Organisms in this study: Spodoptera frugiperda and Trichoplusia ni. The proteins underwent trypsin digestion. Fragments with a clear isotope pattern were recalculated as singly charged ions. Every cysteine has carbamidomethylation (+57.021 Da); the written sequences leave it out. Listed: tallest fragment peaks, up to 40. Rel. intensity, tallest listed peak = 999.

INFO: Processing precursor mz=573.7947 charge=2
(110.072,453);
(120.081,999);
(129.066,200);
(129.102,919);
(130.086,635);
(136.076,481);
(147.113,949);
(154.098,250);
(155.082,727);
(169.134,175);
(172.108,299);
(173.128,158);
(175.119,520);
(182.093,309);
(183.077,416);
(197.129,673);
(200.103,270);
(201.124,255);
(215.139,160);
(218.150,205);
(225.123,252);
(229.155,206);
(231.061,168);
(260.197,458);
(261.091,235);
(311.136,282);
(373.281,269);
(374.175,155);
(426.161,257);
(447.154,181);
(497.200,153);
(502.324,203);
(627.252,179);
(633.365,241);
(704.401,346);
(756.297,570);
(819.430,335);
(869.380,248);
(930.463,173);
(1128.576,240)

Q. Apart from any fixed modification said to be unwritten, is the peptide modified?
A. No.

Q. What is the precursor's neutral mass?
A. 1145.575 Da, the result of (m/z minus 1.00728) times 2.

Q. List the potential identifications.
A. QAQDAMELLK (99%)

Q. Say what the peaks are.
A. y1 147.113, y2 260.197, y3 373.281, y4 502.324, y5 633.365, y6 704.401, y7 819.430, b2 200.103, y1-H2O 129.102, y1-NH3 130.086, y8-NH3 930.463, b2-H2O 182.093, b2-NH3 183.077, b3-NH3 311.136, b4-NH3 426.161, b5-NH3 497.200, b6-H2O 627.252, b7-H2O 756.297, b8-H2O 869.380, a2 172.108, int. ME 261.091, int. MEL 374.175, int. DAME 447.154